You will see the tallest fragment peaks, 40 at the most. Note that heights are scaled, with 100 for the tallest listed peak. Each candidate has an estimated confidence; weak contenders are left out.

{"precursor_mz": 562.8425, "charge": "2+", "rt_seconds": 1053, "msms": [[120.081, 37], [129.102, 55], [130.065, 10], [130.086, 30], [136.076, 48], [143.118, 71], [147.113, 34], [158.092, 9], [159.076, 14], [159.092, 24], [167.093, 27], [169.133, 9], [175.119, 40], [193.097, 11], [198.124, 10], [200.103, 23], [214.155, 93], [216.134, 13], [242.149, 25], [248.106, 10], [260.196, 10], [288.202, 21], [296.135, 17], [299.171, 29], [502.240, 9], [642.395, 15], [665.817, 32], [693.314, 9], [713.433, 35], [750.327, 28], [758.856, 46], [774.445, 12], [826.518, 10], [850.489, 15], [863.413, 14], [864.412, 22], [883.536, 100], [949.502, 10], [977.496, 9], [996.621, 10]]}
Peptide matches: {"(+57.02)-ALGLALERPK": "likely"}
Observed mass: 1123.670 Da
Interpreted peaks:
129.102: y1-18
130.086: y1-17
147.113: y1
214.155: a2
242.149: b2
299.171: b3
642.395: y5
713.433: y6
826.518: y7
883.536: y8
996.621: y9

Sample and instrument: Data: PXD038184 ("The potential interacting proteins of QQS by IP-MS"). Sample from Arabidopsis thaliana. Digested with trypsin. Precursors were fragmented using HCD; instrument: LTQ.